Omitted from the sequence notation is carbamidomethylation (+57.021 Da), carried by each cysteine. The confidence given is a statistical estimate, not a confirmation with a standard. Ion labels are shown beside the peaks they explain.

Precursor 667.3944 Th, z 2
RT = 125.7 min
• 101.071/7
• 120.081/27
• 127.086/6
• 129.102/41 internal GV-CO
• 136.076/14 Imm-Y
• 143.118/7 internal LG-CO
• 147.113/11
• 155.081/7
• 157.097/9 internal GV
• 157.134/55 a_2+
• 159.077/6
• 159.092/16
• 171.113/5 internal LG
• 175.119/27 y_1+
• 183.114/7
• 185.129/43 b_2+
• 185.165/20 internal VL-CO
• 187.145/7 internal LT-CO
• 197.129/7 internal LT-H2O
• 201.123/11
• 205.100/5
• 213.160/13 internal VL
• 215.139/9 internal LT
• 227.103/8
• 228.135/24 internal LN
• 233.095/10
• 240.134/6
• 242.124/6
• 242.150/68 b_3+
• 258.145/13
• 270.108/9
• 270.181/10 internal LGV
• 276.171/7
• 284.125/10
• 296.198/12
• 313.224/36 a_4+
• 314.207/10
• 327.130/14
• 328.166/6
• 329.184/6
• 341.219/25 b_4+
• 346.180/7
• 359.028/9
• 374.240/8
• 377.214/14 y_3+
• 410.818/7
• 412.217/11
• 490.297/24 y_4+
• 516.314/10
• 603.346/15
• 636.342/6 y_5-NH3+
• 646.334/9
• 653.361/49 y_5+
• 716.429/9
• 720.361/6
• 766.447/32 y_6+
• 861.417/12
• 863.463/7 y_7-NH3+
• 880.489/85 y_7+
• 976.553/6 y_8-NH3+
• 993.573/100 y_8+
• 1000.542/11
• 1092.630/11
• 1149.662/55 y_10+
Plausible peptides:
1) ALGVLNLYLTTR: likely
Precursor neutral mass: 1332.774 Da

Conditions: Biological source: Dreissena rostriformis bugensis. The peptides result from digestion with trypsin. Instrument = Q Exactive HF-X.